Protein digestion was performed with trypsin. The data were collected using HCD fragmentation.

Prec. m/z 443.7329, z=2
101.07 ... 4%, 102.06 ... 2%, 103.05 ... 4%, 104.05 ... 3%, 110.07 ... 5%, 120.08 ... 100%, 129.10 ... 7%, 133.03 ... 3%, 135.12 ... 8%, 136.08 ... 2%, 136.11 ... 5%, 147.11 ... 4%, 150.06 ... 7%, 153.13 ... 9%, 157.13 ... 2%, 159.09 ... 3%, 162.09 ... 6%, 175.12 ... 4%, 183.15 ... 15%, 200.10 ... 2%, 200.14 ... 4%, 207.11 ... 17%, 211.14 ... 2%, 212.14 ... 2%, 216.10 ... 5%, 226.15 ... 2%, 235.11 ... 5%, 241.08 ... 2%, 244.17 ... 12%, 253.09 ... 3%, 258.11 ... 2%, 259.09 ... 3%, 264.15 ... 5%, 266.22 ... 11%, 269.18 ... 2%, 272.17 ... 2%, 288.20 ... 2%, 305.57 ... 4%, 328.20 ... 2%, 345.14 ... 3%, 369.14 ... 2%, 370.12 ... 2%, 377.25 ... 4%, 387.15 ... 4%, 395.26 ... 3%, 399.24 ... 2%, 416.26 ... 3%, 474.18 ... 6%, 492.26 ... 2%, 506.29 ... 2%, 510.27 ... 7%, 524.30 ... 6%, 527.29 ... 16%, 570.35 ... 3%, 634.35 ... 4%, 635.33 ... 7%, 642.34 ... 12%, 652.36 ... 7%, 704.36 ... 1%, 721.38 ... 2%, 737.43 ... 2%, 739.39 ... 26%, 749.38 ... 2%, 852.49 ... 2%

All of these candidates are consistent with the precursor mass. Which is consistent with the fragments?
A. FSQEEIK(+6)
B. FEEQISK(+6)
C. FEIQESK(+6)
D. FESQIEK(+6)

Choose A, FSQEEIK(+6).

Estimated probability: 0.99
Assignments:
120.08: imm(F)
739.39: y6
207.11: a2
266.22: y2
153.13: y1
135.12: y1-H2O
652.36: y5
635.33: y5-NH3
474.18: internal SQEE
524.30: y4
216.10: internal SQ
136.11: y1-NH3
235.11: b2
101.07: imm(Q)
634.35: y5-H2O
387.15: internal QEE
377.25: y3-H2O
259.09: internal EE
395.26: y3
345.14: internal SQE
506.29: y4-H2O
721.38: y6-H2O
369.14: internal QEE-H2O
241.08: internal EE-H2O
102.06: imm(E)
258.11: internal QE